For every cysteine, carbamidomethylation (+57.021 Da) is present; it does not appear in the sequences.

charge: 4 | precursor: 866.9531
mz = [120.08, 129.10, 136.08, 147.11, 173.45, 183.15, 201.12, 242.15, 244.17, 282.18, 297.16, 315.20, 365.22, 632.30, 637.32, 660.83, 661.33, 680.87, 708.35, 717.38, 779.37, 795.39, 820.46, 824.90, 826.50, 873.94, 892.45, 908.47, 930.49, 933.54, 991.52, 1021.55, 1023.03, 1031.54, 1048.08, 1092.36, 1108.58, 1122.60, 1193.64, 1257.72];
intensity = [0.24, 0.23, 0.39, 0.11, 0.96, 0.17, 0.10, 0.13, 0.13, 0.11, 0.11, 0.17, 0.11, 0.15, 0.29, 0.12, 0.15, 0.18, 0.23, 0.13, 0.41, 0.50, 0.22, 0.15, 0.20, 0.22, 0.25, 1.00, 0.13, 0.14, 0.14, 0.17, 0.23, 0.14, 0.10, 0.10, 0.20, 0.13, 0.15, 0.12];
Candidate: KEGDKIEILSGVFEGLSTGTPIAMVIFNENQK
Est. probability: 0.60
Ion assignments: y6 (779.37); y7 (892.45); imm F (120.08); b20-NH3++ (1023.03); y1-H2O (129.10); y5 (632.30); y8 (991.52); b20++ (1031.54); b3-H2O (297.16); y1 (147.11)

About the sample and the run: Species in the dataset: Sulfurospirillum multivorans and Sulfurospirillum cavolei NBRC 109482. Sample details: material: cells; extract: crude extract, short SDS gel cleanup. Proteolytic enzyme: trypsin. Instrument used: Orbitrap Fusion. Fragmentation used: HCD.